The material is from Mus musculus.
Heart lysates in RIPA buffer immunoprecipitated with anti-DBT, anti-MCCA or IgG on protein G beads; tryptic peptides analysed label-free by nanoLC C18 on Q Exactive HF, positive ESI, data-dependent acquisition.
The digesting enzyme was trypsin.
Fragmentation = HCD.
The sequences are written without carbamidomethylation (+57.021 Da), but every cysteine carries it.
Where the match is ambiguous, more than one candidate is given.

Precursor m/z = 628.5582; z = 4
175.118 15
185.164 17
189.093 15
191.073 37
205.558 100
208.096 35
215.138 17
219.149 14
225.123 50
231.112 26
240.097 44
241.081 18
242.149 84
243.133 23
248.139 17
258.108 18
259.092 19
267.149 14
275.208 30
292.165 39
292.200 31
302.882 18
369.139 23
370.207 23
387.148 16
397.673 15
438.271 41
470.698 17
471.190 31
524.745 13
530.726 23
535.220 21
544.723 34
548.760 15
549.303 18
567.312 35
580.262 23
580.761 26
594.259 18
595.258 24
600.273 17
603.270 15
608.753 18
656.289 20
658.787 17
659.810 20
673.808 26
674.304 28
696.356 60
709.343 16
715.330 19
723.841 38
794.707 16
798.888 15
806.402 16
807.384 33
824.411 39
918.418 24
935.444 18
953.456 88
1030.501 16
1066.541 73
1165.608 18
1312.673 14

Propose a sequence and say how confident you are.
1. LQQFFNHHM[Oxidation]FVLEQEEYKK (0.99)

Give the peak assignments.
b2-NH3+ = 225.123; b2+ = 242.149; y2+ = 275.208; int. EQE-H2O = 369.139; b3+ = 370.207; int. EQE = 387.148; y3+ = 438.271; y4-H2O+ = 549.303; y4+ = 567.312; b9++ = 600.273; b10++ = 673.808; b10++ 13C = 674.304; y5+ = 696.356; y12++ = 798.888; y6-H2O+ = 806.402; y6-NH3+ = 807.384; y6+ = 824.411; y7-H2O+ = 935.444; y7+ = 953.456; y8+ = 1066.541; y9+ = 1165.608; y10+ = 1312.673

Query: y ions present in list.
y2, y3, y4, y5, y6, y7, y8, y9, y10 and y12.